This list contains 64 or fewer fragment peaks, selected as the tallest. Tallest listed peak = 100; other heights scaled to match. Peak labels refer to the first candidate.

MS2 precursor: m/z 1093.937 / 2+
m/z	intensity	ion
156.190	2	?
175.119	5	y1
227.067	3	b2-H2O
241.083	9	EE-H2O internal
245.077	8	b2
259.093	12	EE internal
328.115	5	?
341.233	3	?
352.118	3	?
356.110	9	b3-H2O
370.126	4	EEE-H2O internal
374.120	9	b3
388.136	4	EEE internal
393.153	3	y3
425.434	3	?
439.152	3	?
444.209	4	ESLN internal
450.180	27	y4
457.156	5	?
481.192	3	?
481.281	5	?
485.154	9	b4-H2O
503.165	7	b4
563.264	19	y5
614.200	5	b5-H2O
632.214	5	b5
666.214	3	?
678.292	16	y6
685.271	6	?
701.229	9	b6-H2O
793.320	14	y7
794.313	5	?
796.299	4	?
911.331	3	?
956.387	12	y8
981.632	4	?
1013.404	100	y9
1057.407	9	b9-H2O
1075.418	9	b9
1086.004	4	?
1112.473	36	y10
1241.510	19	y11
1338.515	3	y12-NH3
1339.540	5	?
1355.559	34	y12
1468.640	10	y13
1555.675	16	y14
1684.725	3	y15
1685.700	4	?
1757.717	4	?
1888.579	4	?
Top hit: EDEEESLNEVGYDDIGGC[+58.0055]R [0.99]
Modifications: carboxymethylation on C18
Molecular formula: C87H131N23O41S
Monoisotopic mass: 2185.8594 Da
Backbone bonds with an ion: 16 of 18
Protein's organism: Mus musculus
Neutral mass: 2185.859 Da
Order not fixed by the main ion series: E1-D2, G17-C18

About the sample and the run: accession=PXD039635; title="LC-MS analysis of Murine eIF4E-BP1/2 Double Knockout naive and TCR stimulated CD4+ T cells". Sample from Mus musculus. Sorted naive CD4+ T cells lysed in RIPA, run into a stacking gel band, reduced, alkylated, trypsin digested; nanoLC (C18, 3 h gradient) on Orbitrap Fusion, HCD. Recorded for this sample: material: CD4+ T cells. Digested with trypsin. The mass spectrometer used for acquisition was Orbitrap Fusion.